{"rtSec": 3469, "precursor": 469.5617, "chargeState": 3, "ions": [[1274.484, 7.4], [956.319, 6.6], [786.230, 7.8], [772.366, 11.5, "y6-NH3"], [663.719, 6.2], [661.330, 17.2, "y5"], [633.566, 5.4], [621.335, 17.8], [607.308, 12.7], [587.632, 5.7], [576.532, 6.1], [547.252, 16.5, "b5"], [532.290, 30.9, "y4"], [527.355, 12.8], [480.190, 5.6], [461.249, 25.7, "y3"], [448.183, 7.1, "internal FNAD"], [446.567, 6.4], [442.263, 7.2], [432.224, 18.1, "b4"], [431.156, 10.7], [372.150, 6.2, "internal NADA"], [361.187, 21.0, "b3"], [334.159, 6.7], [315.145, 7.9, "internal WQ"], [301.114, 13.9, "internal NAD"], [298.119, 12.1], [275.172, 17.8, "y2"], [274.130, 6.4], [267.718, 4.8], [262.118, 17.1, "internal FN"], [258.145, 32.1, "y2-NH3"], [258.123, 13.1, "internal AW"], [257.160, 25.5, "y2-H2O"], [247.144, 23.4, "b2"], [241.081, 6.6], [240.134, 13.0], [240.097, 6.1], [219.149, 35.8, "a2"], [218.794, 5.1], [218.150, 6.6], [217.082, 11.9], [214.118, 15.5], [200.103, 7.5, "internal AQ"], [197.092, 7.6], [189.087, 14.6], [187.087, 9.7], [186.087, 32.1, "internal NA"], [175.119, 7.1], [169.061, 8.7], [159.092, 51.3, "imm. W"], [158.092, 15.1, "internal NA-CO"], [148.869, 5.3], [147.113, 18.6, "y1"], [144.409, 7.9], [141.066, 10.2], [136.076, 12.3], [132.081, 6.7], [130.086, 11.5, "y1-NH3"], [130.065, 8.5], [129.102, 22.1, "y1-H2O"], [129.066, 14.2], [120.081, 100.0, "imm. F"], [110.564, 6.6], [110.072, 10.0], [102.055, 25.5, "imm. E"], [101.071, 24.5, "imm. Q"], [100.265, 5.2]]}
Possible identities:
1) VFNADAQEAWQK [0.99]
Monoisotopic mass: 1405.6626 Da; Mass error: +0.5 ppm; Share of listed intensity explained: 65%; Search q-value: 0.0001; Taxon: Sparus aurata; Neutral mass: 1405.663 Da

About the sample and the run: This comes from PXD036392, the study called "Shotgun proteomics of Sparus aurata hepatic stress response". The biological source of the sample is Sparus aurata. Conditions of this sample: material: liver; trial: overcrowding; time: 54 days. Protease for the digest: trypsin. Spectrometer: Q Exactive.